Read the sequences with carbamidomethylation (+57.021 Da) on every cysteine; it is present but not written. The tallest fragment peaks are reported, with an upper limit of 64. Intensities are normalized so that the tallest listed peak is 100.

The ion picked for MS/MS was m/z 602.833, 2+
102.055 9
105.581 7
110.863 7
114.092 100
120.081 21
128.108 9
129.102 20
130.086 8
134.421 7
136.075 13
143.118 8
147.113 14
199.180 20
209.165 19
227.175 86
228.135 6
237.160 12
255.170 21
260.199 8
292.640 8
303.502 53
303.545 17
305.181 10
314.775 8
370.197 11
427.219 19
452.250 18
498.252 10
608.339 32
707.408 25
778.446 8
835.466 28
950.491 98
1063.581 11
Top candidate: (ac)-VLDGAVGVFSAK (fairly high)
Bond coverage: 9 of 11
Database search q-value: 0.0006
Measured neutral mass: 1203.651 Da
Order not shown by the fragments: G7-V8, S10-A11
Ion assignments:
114.092: a1
120.081: imm. F
129.102: y1-H2O
130.086: y1-NH3
147.113: y1
227.175: a2
228.135: int(GAV)
237.160: b2-H2O
255.170: b2
305.181: y3
370.197: b3
427.219: b4
452.250: y4
498.252: b5
608.339: y6
707.408: y7
778.446: y8
835.466: y9
950.491: y10
1063.581: y11

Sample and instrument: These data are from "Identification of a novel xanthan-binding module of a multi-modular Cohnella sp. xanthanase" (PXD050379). The biological material was derived from Cohnella sp. Recorded for this sample: strain: 56 VKM B-36720; genome: JAZDQE000000000; material: culture supernatant (secretome); extract: in-gel tryptic digest. Protein digestion was performed with trypsin. Peptides were fragmented with HCD and the spectra were recorded on Q Exactive HF.